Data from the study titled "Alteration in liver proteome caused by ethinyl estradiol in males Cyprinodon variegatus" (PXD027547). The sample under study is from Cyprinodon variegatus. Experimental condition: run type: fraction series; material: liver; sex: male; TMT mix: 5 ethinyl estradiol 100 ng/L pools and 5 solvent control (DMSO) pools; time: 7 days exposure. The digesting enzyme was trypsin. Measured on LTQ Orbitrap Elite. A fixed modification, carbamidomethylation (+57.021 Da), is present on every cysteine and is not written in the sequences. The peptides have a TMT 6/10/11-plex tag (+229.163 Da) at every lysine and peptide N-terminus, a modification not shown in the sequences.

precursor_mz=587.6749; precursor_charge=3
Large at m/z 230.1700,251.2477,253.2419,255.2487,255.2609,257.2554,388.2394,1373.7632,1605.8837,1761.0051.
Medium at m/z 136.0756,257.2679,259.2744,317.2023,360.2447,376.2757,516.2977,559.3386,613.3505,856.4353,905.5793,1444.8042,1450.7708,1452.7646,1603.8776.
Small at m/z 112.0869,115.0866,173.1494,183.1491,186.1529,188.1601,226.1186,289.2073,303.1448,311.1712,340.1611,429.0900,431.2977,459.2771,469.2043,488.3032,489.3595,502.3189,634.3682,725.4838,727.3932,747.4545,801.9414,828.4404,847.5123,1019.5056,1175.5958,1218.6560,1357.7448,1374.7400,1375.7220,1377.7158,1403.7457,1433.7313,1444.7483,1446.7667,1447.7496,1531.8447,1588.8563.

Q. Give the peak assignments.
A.
R-NH3 immonium 112.0869
Y immonium 136.0756
tag ion 230.1700
a1 289.2073
b1 317.2023
internal-PQN 340.1611
a2 360.2447
y1 376.2757
b2 388.2394
internal-PQNE 469.2043
y2 489.3595
b4 613.3505
y4-NH3 725.4838
b5 727.3932
a6 828.4404
b6 856.4353
y5 905.5793
b7 1019.5056
b8 1175.5958
y9 1373.7632
y10 1444.8042
prec 1761.0051

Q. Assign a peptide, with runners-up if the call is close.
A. SAPQNEYRPIK, high, 99%

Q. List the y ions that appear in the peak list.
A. y1, y2, y5, y9 and y10.

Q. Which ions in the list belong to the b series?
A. b1, b2, b4, b5, b6, b7 and b8.